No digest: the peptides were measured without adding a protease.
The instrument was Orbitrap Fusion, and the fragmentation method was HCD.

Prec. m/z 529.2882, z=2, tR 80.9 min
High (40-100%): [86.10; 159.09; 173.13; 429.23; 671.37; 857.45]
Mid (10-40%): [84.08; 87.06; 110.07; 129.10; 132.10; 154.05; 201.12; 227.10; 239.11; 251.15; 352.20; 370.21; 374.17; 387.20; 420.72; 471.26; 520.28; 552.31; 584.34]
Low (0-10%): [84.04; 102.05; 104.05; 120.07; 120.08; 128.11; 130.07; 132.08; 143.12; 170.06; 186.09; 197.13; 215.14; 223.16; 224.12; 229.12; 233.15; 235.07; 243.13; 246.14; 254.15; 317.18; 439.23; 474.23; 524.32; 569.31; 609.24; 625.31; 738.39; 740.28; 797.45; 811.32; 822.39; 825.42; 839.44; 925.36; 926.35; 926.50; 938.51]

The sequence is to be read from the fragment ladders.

The precursor, m/z 529.2882 with charge state 2+, has neutral mass 1056.562 Da.

y series from the C-terminal end, starting value H2O + H+ (19.018):
y1 120.07: +101.05 = T
y2 233.15: +113.08 = L/I
y3 370.21: +137.06 = H
y4 471.26: +101.05 = T
y5 584.34: +113.08 = L/I
y6 671.37: +87.03 = S
y7 857.45: +186.08 = W
Intact peptide (MH+) less the final y ion: 200.12 = a gap, perhaps L/I + S, or T + V

b-ion ladder, read starting at the N-terminus, from a single proton (1.007):
b2 201.12: +200.11 = a gap, perhaps L/I + S, or T + V
b3 387.20: +186.08 = W
b4 474.23: +87.03 = S
b 825.42: +351.19 = an open gap
b 938.51: +113.09 = L/I
(MH+ - H2O) less the final b ion: 101.05 = T

Combined: <gap 200.11>WSLTHLT. These steps give only the mass of each gap. Each L may be isoleucine.

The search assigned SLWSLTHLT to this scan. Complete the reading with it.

200.11 = SL (calculated 200.116)
Total: 1056.560 Da calculated, 1056.562 Da from the precursor.

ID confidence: 0.99
Peak identities: Imm-L/I = 86.10; y1-H2O = 102.05; Imm-H = 110.07; y1 = 120.07; Imm-W = 159.09; a2 = 173.13; b2 = 201.12; y2-H2O = 215.14; int HL-CO = 223.16; y2 = 233.15; int TH = 239.11; int HL = 251.15; y3-H2O = 352.20; y3 = 370.21; b3 = 387.20; y7++ = 429.23; int SLTH = 439.23; y4 = 471.26; b4 = 474.23; prec-H2O++ = 520.28; b5-H2O = 569.31; y5 = 584.34; y6 = 671.37; b7 = 825.42; y7-H2O = 839.44; y7 = 857.45; b8 = 938.51